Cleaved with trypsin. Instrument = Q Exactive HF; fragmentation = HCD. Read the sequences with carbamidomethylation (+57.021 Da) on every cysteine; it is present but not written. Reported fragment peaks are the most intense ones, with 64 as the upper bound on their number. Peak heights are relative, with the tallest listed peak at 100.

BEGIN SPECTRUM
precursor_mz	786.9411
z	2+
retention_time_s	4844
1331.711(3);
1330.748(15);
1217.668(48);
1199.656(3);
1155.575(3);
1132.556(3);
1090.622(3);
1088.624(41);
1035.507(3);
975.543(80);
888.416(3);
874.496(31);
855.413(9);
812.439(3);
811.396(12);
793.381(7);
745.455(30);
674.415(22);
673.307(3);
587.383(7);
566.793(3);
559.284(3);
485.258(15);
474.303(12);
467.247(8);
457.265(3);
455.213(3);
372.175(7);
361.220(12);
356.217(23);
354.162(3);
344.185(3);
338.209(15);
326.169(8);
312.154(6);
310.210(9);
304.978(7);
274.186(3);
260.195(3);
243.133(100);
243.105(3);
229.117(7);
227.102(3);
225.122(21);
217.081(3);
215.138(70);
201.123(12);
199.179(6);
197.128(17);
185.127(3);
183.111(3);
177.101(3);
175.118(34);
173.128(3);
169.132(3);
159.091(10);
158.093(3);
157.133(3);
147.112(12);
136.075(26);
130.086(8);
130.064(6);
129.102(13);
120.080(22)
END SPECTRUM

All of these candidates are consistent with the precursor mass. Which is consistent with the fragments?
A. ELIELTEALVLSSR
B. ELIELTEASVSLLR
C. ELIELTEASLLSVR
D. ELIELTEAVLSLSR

The answer is C, ELIELTEASLLSVR. A count of matched b and y ions gives 11 for A, 12 for B, 15 for C and 11 for D.

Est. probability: 0.99
Peak identities: 158.093 is y1-NH3 | 173.128 is internal SL-CO | 175.118 is y1 | 183.111 is internal SL-H2O | 201.123 is internal SL | 215.138 is a2 | 225.122 is b2-H2O | 243.133 is b2 | 274.186 is y2 | 338.209 is b3-H2O | 356.217 is b3 | 361.220 is y3 | 457.265 is a4 | 467.247 is b4-H2O | 474.303 is y4 | 485.258 is b4 | 587.383 is y5 | 674.415 is y6 | 745.455 is y7 | 874.496 is y8 | 975.543 is y9 | 1088.624 is y10 | 1199.656 is y11-H2O | 1217.668 is y11 | 1330.748 is y12